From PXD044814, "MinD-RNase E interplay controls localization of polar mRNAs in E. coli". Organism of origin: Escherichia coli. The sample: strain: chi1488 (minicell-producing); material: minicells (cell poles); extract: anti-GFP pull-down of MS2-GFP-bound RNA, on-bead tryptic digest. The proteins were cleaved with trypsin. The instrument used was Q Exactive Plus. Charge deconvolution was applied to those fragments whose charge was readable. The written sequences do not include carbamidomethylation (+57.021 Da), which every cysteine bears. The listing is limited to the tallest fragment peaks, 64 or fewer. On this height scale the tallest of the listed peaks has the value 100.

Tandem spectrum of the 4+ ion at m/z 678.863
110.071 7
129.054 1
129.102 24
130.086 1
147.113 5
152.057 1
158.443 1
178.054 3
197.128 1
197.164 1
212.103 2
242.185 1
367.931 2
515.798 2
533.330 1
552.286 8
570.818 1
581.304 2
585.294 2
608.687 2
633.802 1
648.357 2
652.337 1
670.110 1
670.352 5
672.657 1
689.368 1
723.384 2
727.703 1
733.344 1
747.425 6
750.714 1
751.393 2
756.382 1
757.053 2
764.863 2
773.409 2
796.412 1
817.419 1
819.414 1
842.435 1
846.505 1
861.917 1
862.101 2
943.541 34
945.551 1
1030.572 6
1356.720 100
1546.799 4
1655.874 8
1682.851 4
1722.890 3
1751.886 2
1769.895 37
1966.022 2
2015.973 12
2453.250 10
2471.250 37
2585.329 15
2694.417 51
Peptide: KISNGEGVERVFQTHSPVVDSISVK
Probability: 0.90
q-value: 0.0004
Organism: Escherichia coli
Precursor neutral mass: 2711.423 Da
Fragment ions:
m/z 147.11: y1
m/z 533.33: y5
m/z 648.36: y6
m/z 747.43: y7
m/z 846.51: y8
m/z 943.54: y9
m/z 1030.57: y10
m/z 515.80: y10++
m/z 2471.25: y23
m/z 862.10: y24+++
m/z 242.19: b2
m/z 773.41: b14++
m/z 1682.85: b15
m/z 1769.90: b16
m/z 1966.02: b18
m/z 756.38: b21+++
m/z 129.10: y1-H2O
m/z 130.09: y1-NH3
m/z 2453.25: y23-H2O
m/z 1751.89: b16-H2O
m/z 1356.72: precursor++
m/z 110.07: imm H